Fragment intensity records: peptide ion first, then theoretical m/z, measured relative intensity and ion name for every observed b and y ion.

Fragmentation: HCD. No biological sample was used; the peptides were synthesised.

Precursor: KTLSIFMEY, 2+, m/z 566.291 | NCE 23
182.081 (74) (y1)
230.150 (1) (b2)
311.124 (21) (y2)
343.234 (6) (b3)
345.713 (1) (b6 2+)
411.233 (4) (b7 2+)
430.266 (3) (b4)
442.164 (12) (y3)
475.754 (13) (b8 2+)
543.350 (32) (b5)
589.233 (18) (y4)
690.419 (36) (b6)
702.317 (2) (y5)
789.349 (3) (y6)
821.459 (58) (b7)
950.502 (100) (b8)

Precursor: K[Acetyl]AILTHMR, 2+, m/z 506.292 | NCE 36
175.119 (30) (y1)
242.150 (74) (b2)
272.637 (3) (y4 2+)
306.159 (16) (y2)
329.179 (5) (y5 2+)
355.234 (41) (b3)
443.218 (20) (y3)
544.266 (51) (y4)
657.350 (81) (y5)
770.434 (100) (y6)
841.471 (64) (y7)

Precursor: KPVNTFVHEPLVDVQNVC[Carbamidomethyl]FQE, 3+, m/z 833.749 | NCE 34
148.060 (14) (y1)
226.155 (6) (b2)
276.119 (30) (y2)
325.223 (7) (b3)
423.187 (12) (y3)
439.266 (2) (b4)
462.259 (8) (b8 2+)
526.780 (21) (b9 2+)
540.314 (3) (b5)
575.306 (16) (b10 2+)
583.218 (9) (y4)
631.848 (32) (b11 2+)
681.382 (23) (b12 2+)
687.382 (6) (b6)
738.896 (100) (b13 2+)
786.451 (13) (b7)
788.430 (45) (b14 2+)
852.459 (31) (b15 2+)
909.481 (42) (b16 2+)
923.510 (11) (b8)
959.015 (16) (b17 2+)
1039.030 (5) (b18 2+)
1052.552 (26) (b9)
1262.689 (3) (b11)
1361.758 (2) (b12)
1476.785 (3) (b13)

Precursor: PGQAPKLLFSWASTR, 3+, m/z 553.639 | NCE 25
155.081 (17) (b2)
175.119 (4) (y1)
276.167 (4) (y2)
283.140 (33) (b3)
290.166 (3) (b6 2+)
310.661 (18) (y5 2+)
346.708 (20) (b7 2+)
354.177 (84) (b4)
363.199 (42) (y3)
403.250 (22) (b8 2+)
427.711 (11) (y7 2+)
434.236 (99) (y4)
451.230 (11) (b5)
476.784 (12) (b9 2+)
484.253 (2) (y8 2+)
520.300 (13) (b10 2+)
540.795 (2) (y9 2+)
579.325 (12) (b6)
604.843 (10) (y10 2+)
613.340 (10) (b11 2+)
620.315 (72) (y5)
648.859 (6) (b12 2+)
653.369 (50) (y11 2+)
688.888 (34) (y12 2+)
692.409 (12) (b7)
707.347 (100) (y6)
752.917 (27) (y13 2+)
781.428 (76) (y14 2+)
805.493 (21) (b8)
854.416 (60) (y7)
952.561 (16) (b9)
967.500 (16) (y8)
1039.594 (17) (b10)
1080.584 (6) (y9)
1305.731 (1) (y11)